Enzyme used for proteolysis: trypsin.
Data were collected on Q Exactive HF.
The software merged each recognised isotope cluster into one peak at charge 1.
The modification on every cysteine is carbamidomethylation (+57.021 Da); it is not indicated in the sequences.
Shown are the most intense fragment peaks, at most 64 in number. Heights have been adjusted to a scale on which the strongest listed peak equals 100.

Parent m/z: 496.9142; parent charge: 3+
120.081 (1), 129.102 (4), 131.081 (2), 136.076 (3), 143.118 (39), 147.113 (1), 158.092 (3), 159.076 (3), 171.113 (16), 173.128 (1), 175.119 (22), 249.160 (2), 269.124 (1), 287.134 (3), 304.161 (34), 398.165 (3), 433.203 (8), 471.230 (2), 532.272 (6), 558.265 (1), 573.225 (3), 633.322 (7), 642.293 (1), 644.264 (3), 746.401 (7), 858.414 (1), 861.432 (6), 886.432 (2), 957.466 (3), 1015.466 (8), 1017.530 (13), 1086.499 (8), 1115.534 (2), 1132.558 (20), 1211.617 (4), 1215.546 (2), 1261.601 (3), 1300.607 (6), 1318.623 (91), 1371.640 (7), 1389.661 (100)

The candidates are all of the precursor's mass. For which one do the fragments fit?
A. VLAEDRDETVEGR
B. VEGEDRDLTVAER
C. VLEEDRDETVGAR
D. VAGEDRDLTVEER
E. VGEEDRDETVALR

D (VAGEDRDLTVEER). For the b and y ions, the match counts are 2 for A, 4 for B, 2 for C, 14 for D and 2 for E.

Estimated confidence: 0.99
Fragment ions: {"143.118": "a2", "158.092": "y1-NH3", "171.113": "b2", "175.119": "y1", "287.134": "y2-NH3", "304.161": "y2", "433.203": "y3", "532.272": "y4", "558.265": "y9-NH3++", "633.322": "y5", "746.401": "y6", "861.432": "y7", "957.466": "b9", "1017.530": "y8", "1115.534": "y9-NH3", "1132.558": "y9", "1261.601": "y10", "1300.607": "y11-H2O", "1318.623": "y11", "1371.640": "y12-H2O", "1389.661": "y12"}